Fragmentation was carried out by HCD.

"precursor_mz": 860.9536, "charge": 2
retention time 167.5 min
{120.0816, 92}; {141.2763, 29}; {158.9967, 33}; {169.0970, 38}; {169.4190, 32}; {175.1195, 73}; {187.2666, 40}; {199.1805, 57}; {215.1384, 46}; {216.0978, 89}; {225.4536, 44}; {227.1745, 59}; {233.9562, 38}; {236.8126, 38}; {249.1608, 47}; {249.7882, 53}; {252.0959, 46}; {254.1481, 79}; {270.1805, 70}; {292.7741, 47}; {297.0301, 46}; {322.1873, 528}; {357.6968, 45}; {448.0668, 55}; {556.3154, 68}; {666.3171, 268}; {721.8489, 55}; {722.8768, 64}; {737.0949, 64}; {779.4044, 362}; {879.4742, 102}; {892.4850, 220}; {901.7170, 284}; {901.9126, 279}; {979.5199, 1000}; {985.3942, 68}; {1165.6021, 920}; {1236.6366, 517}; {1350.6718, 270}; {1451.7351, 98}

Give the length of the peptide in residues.
It has 15 residues.

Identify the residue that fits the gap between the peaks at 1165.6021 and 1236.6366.
Spacing 71.0345 -> alanine (A), residue mass 71.0371.

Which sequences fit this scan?
1. VGLTNAWSIIQTDFR, 0.99

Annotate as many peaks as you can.
y8 (979.5199) | y9 (1165.6021) | y2 (322.1873) | y10 (1236.6366) | y6 (779.4044) | y11 (1350.6718) | y5 (666.3171) | y7 (892.4850) | y12 (1451.7351) | F immonium (120.0816) | int. TN (216.0978) | y1 (175.1195) | b3 (270.1805) | b6 (556.3154) | int. II (227.1745) | int. II-28 (199.1805) | int. LT (215.1384)

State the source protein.
Tetraspanin-4 (TSPAN4, O14817), residues 132 to 146.

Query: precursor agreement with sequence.
The calculated m/z comes out at 860.9545, for an error of -1.0 ppm.

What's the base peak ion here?
m/z 979.5199 is identified as y8, representing the last 8 residues (SIIQTDFR), charge 1+.

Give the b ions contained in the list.
b3 and b6.